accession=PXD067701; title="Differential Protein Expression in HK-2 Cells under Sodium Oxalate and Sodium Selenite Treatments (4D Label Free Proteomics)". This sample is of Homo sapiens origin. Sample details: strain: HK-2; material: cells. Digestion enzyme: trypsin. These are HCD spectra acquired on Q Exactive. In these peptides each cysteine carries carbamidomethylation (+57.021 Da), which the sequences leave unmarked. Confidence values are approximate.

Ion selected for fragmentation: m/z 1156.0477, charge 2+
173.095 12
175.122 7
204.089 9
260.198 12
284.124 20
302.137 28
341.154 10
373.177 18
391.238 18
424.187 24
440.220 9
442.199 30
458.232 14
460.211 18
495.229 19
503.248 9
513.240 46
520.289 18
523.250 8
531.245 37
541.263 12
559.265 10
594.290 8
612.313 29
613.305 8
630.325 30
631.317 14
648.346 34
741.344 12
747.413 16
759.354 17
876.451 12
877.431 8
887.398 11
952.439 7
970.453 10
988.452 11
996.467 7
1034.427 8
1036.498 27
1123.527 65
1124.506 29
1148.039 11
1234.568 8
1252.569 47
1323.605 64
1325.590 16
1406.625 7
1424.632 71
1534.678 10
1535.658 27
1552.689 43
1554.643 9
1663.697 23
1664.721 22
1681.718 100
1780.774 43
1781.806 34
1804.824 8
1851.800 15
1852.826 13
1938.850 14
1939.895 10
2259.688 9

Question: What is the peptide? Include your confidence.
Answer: ATEASAVEQTAESCEVQEMLK - 99%

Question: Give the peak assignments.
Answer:
ion	m/z
y14+	1681.718
y12+	1424.632
y9+	1123.527
y11+	1323.605
y10+	1252.569
b6-H2O+	513.240
y13+	1552.689
y15+	1780.774
b6+	531.245
y5+	648.346
b5-H2O+	442.199
y5-H2O+	630.325
b7-H2O+	612.313
b3+	302.137
y8+	1036.498
y13-NH3+	1535.658
b16+	1663.697
y14-NH3+	1664.721
b3-H2O+	284.124
b5+	460.211
y4+	520.289
y3+	391.238
b4+	373.177
b8+	759.354
y6+	747.413
y17+	1938.850
y5-NH3+	631.317
b2+	173.095
y2+	260.198
b8-H2O+	741.344
y7+	876.451
b9+	887.398
b10+	988.452
y13-H2O+	1534.678
b10-H2O+	970.453
y4-NH3+	503.248
y10-H2O+	1234.568
y12-H2O+	1406.625
y18-H2O++	996.467